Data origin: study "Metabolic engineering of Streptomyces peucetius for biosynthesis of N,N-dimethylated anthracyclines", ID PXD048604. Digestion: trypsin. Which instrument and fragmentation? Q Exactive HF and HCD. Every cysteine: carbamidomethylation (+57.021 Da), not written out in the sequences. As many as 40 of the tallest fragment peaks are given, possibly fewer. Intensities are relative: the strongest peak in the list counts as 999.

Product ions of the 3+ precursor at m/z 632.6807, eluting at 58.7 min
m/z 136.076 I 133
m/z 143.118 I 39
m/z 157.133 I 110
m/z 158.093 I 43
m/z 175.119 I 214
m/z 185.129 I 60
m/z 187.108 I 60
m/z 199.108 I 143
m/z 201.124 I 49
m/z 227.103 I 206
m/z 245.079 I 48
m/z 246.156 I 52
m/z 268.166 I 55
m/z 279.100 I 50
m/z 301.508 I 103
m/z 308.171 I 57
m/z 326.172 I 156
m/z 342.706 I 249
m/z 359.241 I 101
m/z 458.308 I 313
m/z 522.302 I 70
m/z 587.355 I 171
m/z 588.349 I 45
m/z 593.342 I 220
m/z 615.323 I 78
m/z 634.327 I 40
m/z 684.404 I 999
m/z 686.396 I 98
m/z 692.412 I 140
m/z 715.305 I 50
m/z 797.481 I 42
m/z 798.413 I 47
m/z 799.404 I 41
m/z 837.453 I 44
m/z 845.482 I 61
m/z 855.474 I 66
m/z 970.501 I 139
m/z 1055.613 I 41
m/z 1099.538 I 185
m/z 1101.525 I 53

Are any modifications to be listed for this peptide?
Modifications to report: none.

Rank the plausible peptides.
ATLVHAVYDELPEVLAR [confident]

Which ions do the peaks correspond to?
imm Y (136.08); int LA-CO (157.13); y1-NH3 (158.09); y1 (175.12); int LA (185.13); int PE-CO (199.11); int PE (227.10); int DE (245.08); y2 (246.16); b3-H2O (268.17); int YD (279.10); int VHA (308.17); int PEV (326.17); y6(2+) (342.71); y3 (359.24); y4 (458.31); b5 (522.30); y5 (587.36); b6 (593.34); y6 (684.40); b7 (692.41); y7 (797.48); b8 (855.47); b9 (970.50); b10 (1099.54)

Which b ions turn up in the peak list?
b5, b6, b7, b8, b9 and b10.

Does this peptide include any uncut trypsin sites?
None were missed.

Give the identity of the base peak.
You are looking at y6 at m/z 684.404, which corresponds to the last 6 residues (PEVLAR), charge 1+.

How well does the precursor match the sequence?
The calculated m/z equals 632.6790; accordingly, the error equals +2.6 ppm.